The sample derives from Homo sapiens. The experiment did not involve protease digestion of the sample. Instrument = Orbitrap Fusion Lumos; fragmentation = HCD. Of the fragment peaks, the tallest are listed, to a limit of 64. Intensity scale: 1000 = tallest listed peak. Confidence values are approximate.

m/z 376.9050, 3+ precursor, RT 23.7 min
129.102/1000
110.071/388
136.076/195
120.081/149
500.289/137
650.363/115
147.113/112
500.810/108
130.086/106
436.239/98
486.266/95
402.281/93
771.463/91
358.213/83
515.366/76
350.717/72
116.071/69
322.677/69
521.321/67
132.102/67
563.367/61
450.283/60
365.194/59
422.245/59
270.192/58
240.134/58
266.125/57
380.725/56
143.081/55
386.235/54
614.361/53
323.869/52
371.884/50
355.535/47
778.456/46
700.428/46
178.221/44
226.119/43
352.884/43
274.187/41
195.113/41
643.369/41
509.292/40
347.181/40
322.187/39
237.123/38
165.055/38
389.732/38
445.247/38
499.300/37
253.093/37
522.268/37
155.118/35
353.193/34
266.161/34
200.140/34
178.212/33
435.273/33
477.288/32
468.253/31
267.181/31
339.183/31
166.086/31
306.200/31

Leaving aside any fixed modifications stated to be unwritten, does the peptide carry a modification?
Negative.

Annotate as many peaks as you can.
* 110.071 = immonium H
* 120.081 = immonium F
* 129.102 = y1-H2O
* 130.086 = y1-NH3
* 147.113 = y1
* 322.187 = internal AHI
* 350.717 = y5^2+
* 386.235 = y6^2+
* 450.283 = y3
* 500.810 = y8^2+
* 563.367 = y4
* 700.428 = y5
* 771.463 = y6

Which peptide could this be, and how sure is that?
KTKAHIRFK (firm, 99%)

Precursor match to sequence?
With a calculated m/z of 376.9049, the error comes to +0.4 ppm.

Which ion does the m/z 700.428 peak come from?
The annotation at m/z 700.428 is y5, which stands for the last 5 residues (HIRFK), charge 1+.

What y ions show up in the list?
y1, y3, y4, y5, y6 and y8.